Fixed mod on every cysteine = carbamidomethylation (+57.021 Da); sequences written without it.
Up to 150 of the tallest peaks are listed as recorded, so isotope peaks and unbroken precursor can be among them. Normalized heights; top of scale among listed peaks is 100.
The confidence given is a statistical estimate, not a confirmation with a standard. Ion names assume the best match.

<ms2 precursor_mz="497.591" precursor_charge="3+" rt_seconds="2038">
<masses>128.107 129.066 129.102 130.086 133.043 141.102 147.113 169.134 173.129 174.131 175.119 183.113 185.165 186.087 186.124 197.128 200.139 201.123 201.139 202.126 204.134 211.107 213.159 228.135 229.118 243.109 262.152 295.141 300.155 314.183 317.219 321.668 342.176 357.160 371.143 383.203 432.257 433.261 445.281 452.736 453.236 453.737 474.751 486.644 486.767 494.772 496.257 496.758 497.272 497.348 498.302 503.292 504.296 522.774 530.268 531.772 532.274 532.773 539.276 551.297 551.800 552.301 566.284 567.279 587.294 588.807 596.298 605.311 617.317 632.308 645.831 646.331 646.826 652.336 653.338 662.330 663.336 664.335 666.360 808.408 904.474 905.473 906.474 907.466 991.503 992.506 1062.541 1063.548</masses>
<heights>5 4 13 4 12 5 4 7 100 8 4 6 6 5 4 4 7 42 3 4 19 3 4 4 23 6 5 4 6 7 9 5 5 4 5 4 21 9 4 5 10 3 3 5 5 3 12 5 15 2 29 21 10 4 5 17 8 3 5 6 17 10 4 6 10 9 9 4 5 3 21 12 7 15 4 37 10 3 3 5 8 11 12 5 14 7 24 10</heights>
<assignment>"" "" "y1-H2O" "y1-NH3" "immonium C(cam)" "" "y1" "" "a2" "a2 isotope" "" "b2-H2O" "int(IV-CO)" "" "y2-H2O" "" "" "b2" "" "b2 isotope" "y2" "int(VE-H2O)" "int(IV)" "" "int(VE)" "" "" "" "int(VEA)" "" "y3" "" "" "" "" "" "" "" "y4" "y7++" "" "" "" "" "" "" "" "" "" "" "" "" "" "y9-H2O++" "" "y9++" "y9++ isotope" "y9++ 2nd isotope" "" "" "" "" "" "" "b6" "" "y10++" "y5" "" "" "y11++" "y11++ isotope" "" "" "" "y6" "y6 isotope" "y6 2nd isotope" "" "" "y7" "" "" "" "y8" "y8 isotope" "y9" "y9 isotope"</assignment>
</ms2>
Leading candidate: SIVEASK(gg)GCQLGK
Conf.: very high
Elemental formula: C61H107N19O22S
Monoisotopic mass: 1489.7559 Da
Protein match: RING-type E3 ubiquitin transferase (Trim63, F8VPZ1)
Organism: Mus musculus
Neutral mass: 1489.751 Da

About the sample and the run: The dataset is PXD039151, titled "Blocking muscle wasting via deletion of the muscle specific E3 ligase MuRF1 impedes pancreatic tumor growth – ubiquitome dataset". Sample from Mus musculus. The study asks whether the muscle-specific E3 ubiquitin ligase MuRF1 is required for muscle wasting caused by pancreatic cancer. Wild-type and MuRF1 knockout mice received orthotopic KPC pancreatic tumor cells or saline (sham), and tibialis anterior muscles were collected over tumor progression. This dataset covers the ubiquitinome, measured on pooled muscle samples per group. The sample: material: tibialis anterior muscle (pooled); extract: diGly (K-ε-GG) ubiquitin remnant peptide enrichment. The enzyme used for digestion was trypsin. Recorded with HCD fragmentation (instrument: Orbitrap Fusion Lumos).